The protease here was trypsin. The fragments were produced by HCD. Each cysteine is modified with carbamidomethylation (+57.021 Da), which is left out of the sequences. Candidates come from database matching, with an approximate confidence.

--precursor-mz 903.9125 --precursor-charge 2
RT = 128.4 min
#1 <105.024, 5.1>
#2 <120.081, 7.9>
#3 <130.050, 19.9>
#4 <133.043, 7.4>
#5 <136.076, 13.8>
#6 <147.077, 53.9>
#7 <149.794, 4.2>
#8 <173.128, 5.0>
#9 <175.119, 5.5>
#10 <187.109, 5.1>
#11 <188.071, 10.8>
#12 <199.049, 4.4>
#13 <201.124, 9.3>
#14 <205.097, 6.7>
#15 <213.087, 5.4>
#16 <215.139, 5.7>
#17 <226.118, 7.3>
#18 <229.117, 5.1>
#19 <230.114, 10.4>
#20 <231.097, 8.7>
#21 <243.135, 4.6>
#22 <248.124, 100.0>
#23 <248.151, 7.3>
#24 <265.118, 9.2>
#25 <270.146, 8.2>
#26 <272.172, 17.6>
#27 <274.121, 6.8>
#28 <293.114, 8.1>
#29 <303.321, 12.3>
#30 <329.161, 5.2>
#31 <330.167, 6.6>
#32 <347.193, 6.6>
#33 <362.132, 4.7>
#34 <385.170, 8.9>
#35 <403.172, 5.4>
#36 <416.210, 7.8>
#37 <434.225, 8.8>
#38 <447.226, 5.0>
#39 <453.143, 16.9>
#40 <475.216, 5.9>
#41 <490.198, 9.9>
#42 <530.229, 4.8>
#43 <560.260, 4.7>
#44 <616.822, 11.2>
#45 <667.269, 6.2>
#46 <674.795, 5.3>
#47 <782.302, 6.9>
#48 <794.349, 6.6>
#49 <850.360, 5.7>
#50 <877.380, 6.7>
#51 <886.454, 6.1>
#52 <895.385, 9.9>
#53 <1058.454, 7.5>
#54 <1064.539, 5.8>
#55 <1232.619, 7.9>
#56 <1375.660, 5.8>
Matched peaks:
147.08: y1+
248.12: y2+
347.19: y3+
434.23: y4+
293.11: b2+
453.14: b3+
667.27: b5+
782.30: b6+
895.39: b7+
1058.45: b8+
130.05: y1-NH3+
230.11: y2-H2O+
231.10: y2-NH3+
330.17: y3-NH3+
416.21: y4-H2O+
877.38: b7-H2O+
265.12: a2+
173.13: int SI-CO
187.11: int SV
201.12: int SI
215.14: int LT
229.12: int DL
274.12: int CL
490.20: int CLTD
133.04: C(cam) immonium
136.08: Y immonium
Suggested sequence: YECLTDLYDSISVTQ
Match confidence: 99%
Molecular formula: C78H119N17O30S; Theoretical neutral mass: 1805.8029 Da; Precursor error: +4.1 ppm